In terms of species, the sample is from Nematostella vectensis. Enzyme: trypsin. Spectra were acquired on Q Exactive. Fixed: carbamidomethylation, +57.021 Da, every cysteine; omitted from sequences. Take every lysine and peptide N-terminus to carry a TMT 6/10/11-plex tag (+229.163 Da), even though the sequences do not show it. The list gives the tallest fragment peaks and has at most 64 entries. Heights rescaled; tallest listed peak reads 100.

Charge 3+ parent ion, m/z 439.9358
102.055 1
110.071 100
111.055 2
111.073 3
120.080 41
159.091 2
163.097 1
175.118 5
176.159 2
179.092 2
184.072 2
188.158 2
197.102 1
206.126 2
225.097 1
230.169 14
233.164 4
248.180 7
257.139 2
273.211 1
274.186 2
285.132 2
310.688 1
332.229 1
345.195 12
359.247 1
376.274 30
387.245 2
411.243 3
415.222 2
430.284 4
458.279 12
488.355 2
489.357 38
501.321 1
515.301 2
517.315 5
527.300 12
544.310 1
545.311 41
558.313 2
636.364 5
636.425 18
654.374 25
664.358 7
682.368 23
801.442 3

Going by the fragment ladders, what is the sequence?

Since the precursor at m/z 439.9358 has charge 3+, its neutral mass is 1316.786 Da.

y ions, from the C-terminus, starting at water plus a proton (19.018):
y1 376.274: +357.256 = K(+229.16)
y2 489.357: +113.083 = L/I
y3 636.425: +147.068 = F
The gap from the last y ion to the whole peptide (MH+) is 681.37, which corresponds to a gap, left open

b ladder (N-terminus first), start = proton (1.007):
b1 345.195: +344.188 = D with the terminal +229.16
b2 458.279: +113.084 = L/I
b3 545.311: +87.032 = S
b4 682.368: +137.057 = H
Subtract the last b ion from the whole peptide (MH+, less water): 617.41 = a gap, left open

Match = DLSHFLK, mass (calc.) = 1316.786 Da. Note that the steps do not separate L from I.

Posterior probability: 99%
Peak assignments: y_1 at 376.274, y_2 at 489.357, y_3 at 636.425, y_4^2+ at 387.245, b_1 at 345.195, b_2 at 458.279, b_3 at 545.311, b_4 at 682.368, b_5^2+ at 415.222, y_1-NH3 at 359.247, b_3-H2O at 527.300, b_4-H2O at 664.358, a_2 at 430.284, a_3 at 517.315, a_4 at 654.374, internal SH-CO at 197.102, internal SH at 225.097, internal HF-CO at 257.139, internal HF at 285.132, immonium H at 110.071, immonium F at 120.080, tag ion at 230.169, immonium H M+1 at 111.073